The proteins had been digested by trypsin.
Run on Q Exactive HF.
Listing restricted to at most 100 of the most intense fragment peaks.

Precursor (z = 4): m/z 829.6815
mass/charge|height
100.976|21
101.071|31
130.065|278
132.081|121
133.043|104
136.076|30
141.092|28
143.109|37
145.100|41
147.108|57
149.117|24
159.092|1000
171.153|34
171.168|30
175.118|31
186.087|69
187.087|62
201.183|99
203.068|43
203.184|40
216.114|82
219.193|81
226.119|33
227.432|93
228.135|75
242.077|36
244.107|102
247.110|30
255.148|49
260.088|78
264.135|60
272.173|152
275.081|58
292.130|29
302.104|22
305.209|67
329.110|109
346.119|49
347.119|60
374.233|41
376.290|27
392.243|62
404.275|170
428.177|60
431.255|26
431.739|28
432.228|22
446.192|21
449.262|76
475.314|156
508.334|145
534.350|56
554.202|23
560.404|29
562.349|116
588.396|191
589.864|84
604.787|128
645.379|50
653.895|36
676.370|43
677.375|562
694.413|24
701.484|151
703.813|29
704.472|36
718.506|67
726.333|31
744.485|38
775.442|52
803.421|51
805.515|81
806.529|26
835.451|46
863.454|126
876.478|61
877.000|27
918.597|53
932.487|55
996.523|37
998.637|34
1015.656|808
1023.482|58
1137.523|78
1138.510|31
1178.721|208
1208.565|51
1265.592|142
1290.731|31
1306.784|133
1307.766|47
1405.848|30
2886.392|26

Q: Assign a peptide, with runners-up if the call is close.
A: [iTRAQ8plex]-SGLDWC[Carbamidomethyl]NAGWLSDGSVQYPITK[iTRAQ8plex]PR 0.99

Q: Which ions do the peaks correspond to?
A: y1 at 175.118; y2 at 272.173; y3 at 704.472; y4 at 805.515; y5 at 918.597; y6 at 1015.656; y6^2 at 508.334; y7 at 1178.721; y7^2 at 589.864; y8 at 1306.784; y8^2 at 653.895; y9 at 1405.848; y11^2 at 775.442; y13^2 at 876.478; b1 at 392.243; b2 at 449.262; b3 at 562.349; b4 at 677.375; b5 at 863.454; b6 at 1023.482; b7 at 1137.523; b8 at 1208.565; b9 at 1265.592; y2-17 at 255.148; y6-17 at 998.637; y8-17^2 at 645.379; y9-18^2 at 694.413; b2-18 at 431.255; a3 at 534.350; NA internal at 186.087; GW-28 internal at 216.114; VQ internal at 228.135; SDG-18 internal at 242.077; GW internal at 244.107; SDG internal at 260.088; QY-28 internal at 264.135; C[Carbamidomethyl]N internal at 275.081; QY internal at 292.130; C[Carbamidomethyl]NA internal at 346.119; WC[Carbamidomethyl] internal at 347.119; PITK[iTRAQ8plex] internal at 744.485; immonium Q at 101.071; immonium C(cam) at 133.043; immonium Y at 136.076; immonium W at 159.092

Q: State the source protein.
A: Hyaluronan and proteoglycan link protein 1 (HAPLN1, A0A452FU44), residues 200 to 223.

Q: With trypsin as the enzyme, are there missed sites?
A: Count: 0.

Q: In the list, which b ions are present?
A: b1, b2, b3, b4, b5, b6, b7, b8 and b9.